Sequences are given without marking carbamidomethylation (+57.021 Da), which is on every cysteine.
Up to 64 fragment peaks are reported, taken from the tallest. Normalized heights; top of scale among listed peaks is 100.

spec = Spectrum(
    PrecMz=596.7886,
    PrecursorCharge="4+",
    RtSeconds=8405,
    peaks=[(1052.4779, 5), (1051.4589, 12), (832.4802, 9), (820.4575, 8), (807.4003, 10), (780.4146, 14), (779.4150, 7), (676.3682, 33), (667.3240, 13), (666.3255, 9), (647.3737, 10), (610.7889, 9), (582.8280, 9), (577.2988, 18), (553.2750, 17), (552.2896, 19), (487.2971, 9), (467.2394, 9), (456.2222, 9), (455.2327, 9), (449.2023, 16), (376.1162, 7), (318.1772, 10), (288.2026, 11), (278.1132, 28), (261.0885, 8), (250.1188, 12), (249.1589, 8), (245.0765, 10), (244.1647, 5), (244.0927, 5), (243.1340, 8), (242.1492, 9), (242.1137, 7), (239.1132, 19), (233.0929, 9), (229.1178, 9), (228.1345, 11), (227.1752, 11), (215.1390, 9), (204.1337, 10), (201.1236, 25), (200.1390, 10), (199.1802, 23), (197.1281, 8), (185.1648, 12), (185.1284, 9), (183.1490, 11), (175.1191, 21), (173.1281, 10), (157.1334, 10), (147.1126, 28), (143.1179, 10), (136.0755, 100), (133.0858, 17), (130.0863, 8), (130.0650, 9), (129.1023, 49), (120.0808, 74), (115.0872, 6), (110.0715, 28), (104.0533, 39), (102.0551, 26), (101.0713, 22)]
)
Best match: KVFSDVMEDLYN(deam)YINPHNGK (95%)
Elemental formula: C107H158N26O34S | Monoisotopic mass: 2383.1154 Da | Mass error: +4.1 ppm | Bonds covered: 12 of 19 | Observed mass: 2383.125 Da | Residues whose order the peaks leave open: K1-D5, E8-D9, Y11-Y13
Ion assignments: Imm-E = 102.06; Imm-M = 104.05; Imm-H = 110.07; Imm-F = 120.08; y1-H2O = 129.10; y1-NH3 = 130.09; Imm-Y = 136.08; y1 = 147.11; int IN-CO = 200.14; int DL-CO = 201.12; y2 = 204.13; int IN = 228.13; int DL = 229.12; int ME-CO = 233.09; int ED = 245.08; int ME = 261.09; y3 = 318.18; int MED = 376.12; int VFSD = 449.20; y4 = 455.23; y5 = 552.29; b5 = 577.30; y10++ = 610.79; y6 = 666.33; y11++ = 667.32; b6 = 676.37; y7 = 779.42; b7 = 807.40; b9 = 1051.46

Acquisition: Derived from Homo sapiens. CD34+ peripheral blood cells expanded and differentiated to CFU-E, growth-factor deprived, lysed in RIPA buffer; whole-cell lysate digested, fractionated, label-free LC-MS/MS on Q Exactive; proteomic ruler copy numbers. Sample conditions: strain: primary erythroid progenitor (CFU-E) cells; material: whole cell lysate; clinical group: healthy donor; treatment: unstimulated, growth factor deprived; method: label-free LC-MS/MS, Q Exactive. Proteins were subjected to digestion with trypsin. Frag. method: HCD.